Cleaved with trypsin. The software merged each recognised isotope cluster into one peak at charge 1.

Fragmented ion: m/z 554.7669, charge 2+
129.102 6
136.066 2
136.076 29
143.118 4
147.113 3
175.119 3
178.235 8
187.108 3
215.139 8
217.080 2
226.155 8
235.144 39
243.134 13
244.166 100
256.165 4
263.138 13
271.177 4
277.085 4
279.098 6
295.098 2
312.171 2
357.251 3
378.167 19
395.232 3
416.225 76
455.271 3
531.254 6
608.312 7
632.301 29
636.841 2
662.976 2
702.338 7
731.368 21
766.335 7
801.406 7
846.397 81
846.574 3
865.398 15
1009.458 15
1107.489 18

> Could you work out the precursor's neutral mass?
Using (m/z − 1.00728) × 2, the mass is 1107.519 Da.

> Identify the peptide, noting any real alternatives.
VYDVTDPSGR (prob. 99%)

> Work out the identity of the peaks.
Y immonium (136.076) | y1 (175.119) | int TD (217.080) | a2 (235.144) | b2 (263.138) | int YD (279.098) | b3 (378.167) | y4 (416.225) | y5 (531.254) | y6 (632.301) | y7 (731.368) | y8 (846.397) | y9 (1009.458)

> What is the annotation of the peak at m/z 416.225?
The peak at m/z 416.225 belongs to y4, i.e. the last 4 residues (PSGR), charge 1+.

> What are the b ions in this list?
b2 and b3.